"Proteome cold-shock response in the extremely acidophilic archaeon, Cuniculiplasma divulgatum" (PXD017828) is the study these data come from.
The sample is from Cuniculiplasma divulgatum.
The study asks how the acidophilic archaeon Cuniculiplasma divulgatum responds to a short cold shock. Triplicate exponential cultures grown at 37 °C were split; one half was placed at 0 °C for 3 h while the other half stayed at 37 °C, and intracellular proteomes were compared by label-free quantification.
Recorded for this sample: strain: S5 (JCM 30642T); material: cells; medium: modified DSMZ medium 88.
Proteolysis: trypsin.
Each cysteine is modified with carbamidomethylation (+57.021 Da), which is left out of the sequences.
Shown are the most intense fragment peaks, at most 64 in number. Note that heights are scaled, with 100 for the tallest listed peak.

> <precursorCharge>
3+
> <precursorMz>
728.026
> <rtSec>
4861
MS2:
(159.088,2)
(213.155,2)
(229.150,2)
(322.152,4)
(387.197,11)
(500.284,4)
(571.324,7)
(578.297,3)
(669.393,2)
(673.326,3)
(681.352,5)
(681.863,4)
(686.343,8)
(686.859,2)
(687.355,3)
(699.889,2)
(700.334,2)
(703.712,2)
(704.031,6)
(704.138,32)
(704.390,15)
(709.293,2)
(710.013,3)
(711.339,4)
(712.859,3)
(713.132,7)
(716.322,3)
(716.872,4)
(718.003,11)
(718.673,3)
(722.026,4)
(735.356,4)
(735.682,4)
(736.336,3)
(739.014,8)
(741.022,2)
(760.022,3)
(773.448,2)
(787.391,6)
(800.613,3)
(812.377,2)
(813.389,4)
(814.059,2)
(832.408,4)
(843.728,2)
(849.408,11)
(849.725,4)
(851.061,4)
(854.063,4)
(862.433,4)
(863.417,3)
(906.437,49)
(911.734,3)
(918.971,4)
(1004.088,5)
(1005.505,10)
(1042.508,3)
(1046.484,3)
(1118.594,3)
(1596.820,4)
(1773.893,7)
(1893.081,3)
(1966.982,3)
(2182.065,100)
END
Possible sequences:
  ESELQEVVQLVGYDALPDR, carrying a sodium ion in place of a proton (+21.982 Da) at an undetermined site: fairly high, 90%
Protein match: A-type ATP synthase subunit A (atpA, A0A1N5S1F9) | Organism: Cuniculiplasma divulgatum | Precursor neutral mass: 2181.056 Da
Ions assigned: 387.20: y3 | 500.28: y4 | 571.32: y5 | 686.34: y6 | 849.41: y7 | 906.44: y8 | 1005.51: y9 | 1118.59: y10 | 862.43: y15²⁺ | 918.97: y16²⁺ | 1046.48: b9-H2O | 722.03: p-H2O³⁺ | 2182.07: p